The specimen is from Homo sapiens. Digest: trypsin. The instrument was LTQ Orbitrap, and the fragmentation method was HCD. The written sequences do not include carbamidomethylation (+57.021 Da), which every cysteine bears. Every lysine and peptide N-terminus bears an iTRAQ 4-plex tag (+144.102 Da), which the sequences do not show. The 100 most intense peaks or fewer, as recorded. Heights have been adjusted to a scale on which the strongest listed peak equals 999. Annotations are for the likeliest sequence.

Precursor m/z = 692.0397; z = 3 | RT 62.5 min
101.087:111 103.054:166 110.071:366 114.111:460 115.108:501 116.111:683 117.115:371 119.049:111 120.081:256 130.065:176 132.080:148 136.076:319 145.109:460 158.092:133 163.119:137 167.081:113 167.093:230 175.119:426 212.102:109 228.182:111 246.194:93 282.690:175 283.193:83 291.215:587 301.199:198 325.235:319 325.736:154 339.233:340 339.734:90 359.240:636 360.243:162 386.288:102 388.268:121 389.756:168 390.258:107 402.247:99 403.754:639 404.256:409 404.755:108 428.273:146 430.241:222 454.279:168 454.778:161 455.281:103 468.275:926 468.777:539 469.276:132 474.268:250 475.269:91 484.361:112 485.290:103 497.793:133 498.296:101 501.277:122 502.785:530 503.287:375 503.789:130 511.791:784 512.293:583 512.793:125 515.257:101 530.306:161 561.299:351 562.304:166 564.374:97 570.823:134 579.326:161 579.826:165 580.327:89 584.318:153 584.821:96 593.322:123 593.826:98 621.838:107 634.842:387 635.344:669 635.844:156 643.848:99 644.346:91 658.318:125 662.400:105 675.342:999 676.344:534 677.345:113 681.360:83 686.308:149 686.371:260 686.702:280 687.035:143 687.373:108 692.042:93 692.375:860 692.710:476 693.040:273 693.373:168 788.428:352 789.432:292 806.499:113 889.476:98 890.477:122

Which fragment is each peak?
114.111  reporter ion
115.108  reporter ion
116.111  reporter ion
117.115  reporter ion
120.081  imm F
136.076  imm Y
145.109  whole tag
158.092  y(1)-NH3
175.119  y(1)
282.690  b(2)^2
283.193  b(2)^2+i
339.233  b(3)^2
339.734  b(3)^2+i
359.240  y(3)
360.243  y(3)+i
386.288  KL internal
403.754  b(4)^2
404.256  b(4)^2+i
404.755  b(4)^2+2i
468.275  b(5)^2
468.777  b(5)^2+i
469.276  b(5)^2+2i
474.268  y(4)
475.269  y(4)+i
502.785  b(6)-H2O^2
503.287  b(6)-H2O^2+i
503.789  b(6)-H2O^2+2i
511.791  b(6)^2
512.293  b(6)^2+i
512.793  b(6)^2+2i
561.299  y(5)
562.304  y(5)+i
564.374  b(2)
584.318  b(7)-H2O^2
584.821  b(7)-H2O^2+i
593.322  b(7)^2
593.826  b(7)^2+i
634.842  b(8)-H2O^2
643.848  b(8)^2
644.346  b(8)^2+i
658.318  y(6)-NH3
675.342  y(6)
676.344  y(6)+i
677.345  y(6)+2i
686.371  p-NH3^3
686.702  p-NH3^3+i
687.035  p-NH3^3+2i
687.373  p-NH3^3+3i
692.042  p^3
788.428  y(7)
789.432  y(7)+i
806.499  b(4)
889.476  y(8)

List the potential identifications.
FKLEESYTLNSDLAR
Conf.: almost certain